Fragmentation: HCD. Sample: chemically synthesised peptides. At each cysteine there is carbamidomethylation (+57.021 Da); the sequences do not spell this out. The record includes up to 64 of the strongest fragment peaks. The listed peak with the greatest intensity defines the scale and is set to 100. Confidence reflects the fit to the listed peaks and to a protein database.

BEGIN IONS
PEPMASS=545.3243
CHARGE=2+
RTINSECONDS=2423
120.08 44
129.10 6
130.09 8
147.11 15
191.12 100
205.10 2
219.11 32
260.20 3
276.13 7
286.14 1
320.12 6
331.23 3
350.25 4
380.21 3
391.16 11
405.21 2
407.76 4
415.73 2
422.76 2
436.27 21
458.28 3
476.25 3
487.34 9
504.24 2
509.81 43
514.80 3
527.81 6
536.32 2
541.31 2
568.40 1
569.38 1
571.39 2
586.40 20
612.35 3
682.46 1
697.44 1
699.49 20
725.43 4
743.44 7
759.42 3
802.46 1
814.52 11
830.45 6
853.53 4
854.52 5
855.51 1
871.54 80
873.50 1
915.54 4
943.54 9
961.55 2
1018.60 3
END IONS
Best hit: AFGDIVRALK
Probability correct: 99%
PTMs: none | Mass error: -0.2 ppm
Labelled peaks: 191.12 = a_2; 871.54 = y_8; 120.08 = imm. F; 509.81 = y_9++; 219.11 = b_2; 436.27 = y_8++; 586.40 = y_5; 699.49 = y_6; 147.11 = y_1; 391.16 = b_4; 814.52 = y_7; 487.34 = y_4; 943.54 = b_9; 130.09 = y_1-NH3; 276.13 = b_3; 320.12 = FGD internal; 129.10 = y_1-H2O; 830.45 = b_8; 854.52 = y_8-NH3; 915.54 = a_9; 350.25 = y_6++; 853.53 = y_8-H2O; 407.76 = y_7++; 759.42 = b_7; 476.25 = a_5; 260.20 = y_2; 331.23 = y_3; 1018.60 = y_9; 380.21 = b_7++; 415.73 = b_8++; 205.10 = FG internal; 536.32 = p-H2O++; 504.24 = b_5; 802.46 = a_8; 286.14 = GDI internal; 569.38 = y_5-NH3; 682.46 = y_6-NH3